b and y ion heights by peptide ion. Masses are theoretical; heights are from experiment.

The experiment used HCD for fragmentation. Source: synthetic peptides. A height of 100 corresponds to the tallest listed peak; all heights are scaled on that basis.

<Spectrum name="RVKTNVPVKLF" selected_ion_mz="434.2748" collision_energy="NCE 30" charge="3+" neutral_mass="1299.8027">
<mass_to_charge>166.086 243.163 256.177 279.170 300.185 302.197 349.719 407.265 447.780 485.319 506.334 511.827 568.369 599.362 603.386 698.431 702.455 894.552</mass_to_charge>
<ab>64 5 19 19 16 60 40 46 31 10 12 28 23 41 100 36 6 24</ab>
<ann>"y1" "b4^2+" "b2" "y2" "b5^2+" "y5^2+" "b6^2+" "y3" "b8^2+" "b4" "y4" "b9^2+" "b10^2+" "b5" "y5" "b6" "y6" "b8"</ann>
</Spectrum>

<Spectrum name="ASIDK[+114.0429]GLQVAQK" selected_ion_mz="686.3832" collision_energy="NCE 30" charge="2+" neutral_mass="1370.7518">
<mass_to_charge>147.113 159.076 272.160 275.171 346.208 387.187 445.277 493.293 513.783 550.807 573.336 607.349 650.865 743.441 799.431 927.489 985.579 1026.558 1097.595 1100.606 1213.690 1225.654</mass_to_charge>
<ab>22 12 2 18 47 11 24 20 2 31 25 29 13 100 9 7 25 10 6 44 4 4</ab>
<ann>"y1" "b2" "b3" "y2" "y3" "b4" "y4" "y8^2+" "b9^2+" "y9^2+" "y5" "y10^2+" "y11^2+" "y7" "b7" "b8" "y8" "b9" "b10" "y9" "y10" "b11"</ann>
</Spectrum>

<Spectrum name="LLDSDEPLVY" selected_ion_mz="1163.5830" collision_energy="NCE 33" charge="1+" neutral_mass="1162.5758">
<mass_to_charge>182.081 227.175 281.150 342.202 394.234 429.234 491.286 544.261 620.329 673.304 770.357 883.441 982.509</mass_to_charge>
<ab>4 24 47 24 6 9 100 30 2 37 48 29 12</ab>
<ann>"y1" "b2" "y2" "b3" "y3" "b4" "y4" "b5" "y5" "b6" "b7" "b8" "b9"</ann>
</Spectrum>

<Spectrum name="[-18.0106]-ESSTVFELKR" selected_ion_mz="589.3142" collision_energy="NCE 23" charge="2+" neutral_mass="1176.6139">
<mass_to_charge>175.119 303.214 387.151 396.242 416.298 486.219 490.282 545.341 692.409 762.330 791.477</mass_to_charge>
<ab>19 11 17 13 14 22 9 30 100 10 16</ab>
<ann>"y1" "y2" "b4" "y6^2+" "y3" "b5" "y8^2+" "y4" "y5" "b7" "y6"</ann>
</Spectrum>

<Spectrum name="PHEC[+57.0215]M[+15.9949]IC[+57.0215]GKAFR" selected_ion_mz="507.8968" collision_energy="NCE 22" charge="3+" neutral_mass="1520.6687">
<mass_to_charge>175.119 235.119 289.674 322.187 336.117 364.162 369.689 393.224 426.231 499.749 578.341 579.764 644.286 671.228 712.815 738.372 784.312</mass_to_charge>
<ab>2 53 2 4 8 4 6 8 2 4 17 21 100 8 26 13 8</ab>
<ann>"y1" "b2" "y5^2+" "y2" "b5^2+" "b3" "y6^2+" "y3" "y7^2+" "y8^2+" "y5" "y9^2+" "y10^2+" "b5" "y11^2+" "y6" "b6"</ann>
</Spectrum>

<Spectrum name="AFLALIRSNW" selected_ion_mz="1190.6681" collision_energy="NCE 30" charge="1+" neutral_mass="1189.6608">
<mass_to_charge>205.097 219.113 332.197 403.234 516.318 562.273 629.402 785.503 872.535 986.578</mass_to_charge>
<ab>16 24 63 100 93 11 26 58 16 47</ab>
<ann>"y1" "b2" "b3" "b4" "b5" "y4" "b6" "b7" "b8" "b9"</ann>
</Spectrum>

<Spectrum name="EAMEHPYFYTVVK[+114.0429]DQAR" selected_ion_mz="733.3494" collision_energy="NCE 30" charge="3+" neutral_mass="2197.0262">
<mass_to_charge>175.119 201.087 246.156 332.127 366.193 374.215 415.728 465.262 489.242 503.210 515.786 584.742 598.229 635.266 731.379 800.910 830.448 858.345 869.439 929.516 999.481 1005.413 1030.564 1168.477 1193.627 1269.525 1368.593</mass_to_charge>
<ab>12 8 6 2 11 25 27 8 47 4 3 2 20 6 95 4 100 7 3 36 6 27 27 15 4 12 8</ab>
<ann>"y1" "b2" "y2" "b3" "y5^2+" "y3" "y6^2+" "y7^2+" "y4" "b8^2+" "y8^2+" "b9^2+" "b5" "b10^2+" "y5" "y12^2+" "y6" "b7" "y13^2+" "y7" "y15^2+" "b8" "y8" "b9" "y9" "b10" "b11"</ann>
</Spectrum>

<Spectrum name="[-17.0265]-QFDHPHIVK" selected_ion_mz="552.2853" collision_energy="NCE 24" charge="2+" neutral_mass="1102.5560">
<mass_to_charge>147.113 246.181 359.265 365.722 373.156 423.235 429.698 479.233 496.324 511.194 593.377 730.436 745.305 858.389 957.458</mass_to_charge>
<ab>46 34 12 50 2 6 19 21 6 68 100 2 19 34 59</ab>
<ann>"y1" "y2" "y3" "y6^2+" "b6^2+" "y7^2+" "b7^2+" "b8^2+" "y4" "b4" "y5" "y6" "b6" "b7" "b8"</ann>
</Spectrum>

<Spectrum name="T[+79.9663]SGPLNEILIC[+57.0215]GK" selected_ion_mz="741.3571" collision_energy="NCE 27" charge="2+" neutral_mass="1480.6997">
<mass_to_charge>147.113 204.134 269.053 364.165 477.249 578.823 590.333 607.334 650.850 703.417 832.460 946.503 1059.587 1156.639 1213.661 1300.693</mass_to_charge>
<ab>4 14 4 42 18 100 22 30 6 18 20 25 6 31 4 8</ab>
<ann>"y1" "y2" "b2" "y3" "y4" "y10^2+" "y5" "y11^2+" "y12^2+" "y6" "y7" "y8" "y9" "y10" "y11" "y12"</ann>
</Spectrum>

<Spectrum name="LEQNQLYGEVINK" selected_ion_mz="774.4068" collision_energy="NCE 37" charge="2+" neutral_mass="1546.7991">
<mass_to_charge>147.113 243.134 261.156 374.240 473.308 485.235 602.351 613.294 659.372 726.378 822.436 935.520 946.463 1063.578 1177.621 1305.680</mass_to_charge>
<ab>21 35 100 52 30 11 8 10 44 3 47 18 1 4 6 1</ab>
<ann>"y1" "b2" "y2" "y3" "y4" "b4" "y5" "b5" "y6" "b6" "y7" "y8" "b8" "y9" "y10" "y11"</ann>
</Spectrum>

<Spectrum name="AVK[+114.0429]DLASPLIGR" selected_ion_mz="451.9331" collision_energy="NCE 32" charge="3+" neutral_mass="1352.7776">
<mass_to_charge>171.113 175.119 232.140 278.184 321.700 345.224 400.219 413.251 458.309 528.278 555.361 592.343 641.362 642.393 712.399 713.430 799.431 826.515 941.541</mass_to_charge>
<ab>8 8 16 54 6 58 1 4 55 5 100 2 10 31 9 10 5 2 2</ab>
<ann>"b2" "y1" "y2" "y5^2+" "y6^2+" "y3" "b7^2+" "b3" "y4" "b4" "y5" "y10^2+" "b5" "y6" "b6" "y7" "b7" "y8" "y9"</ann>
</Spectrum>

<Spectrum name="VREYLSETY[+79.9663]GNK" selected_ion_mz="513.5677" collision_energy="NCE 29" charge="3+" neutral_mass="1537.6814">
<mass_to_charge>147.113 256.177 261.156 318.177 331.631 374.703 385.219 439.668 548.283 561.207 661.367 662.255 748.399 791.297 877.441 878.329</mass_to_charge>
<ab>13 3 10 18 22 12 11 9 100 40 87 76 32 15 26 40</ab>
<ann>"y1" "b2" "y2" "y3" "y5^2+" "b6^2+" "b3" "y7^2+" "b4" "y4" "b5" "y5" "b6" "y6" "b7" "y7"</ann>
</Spectrum>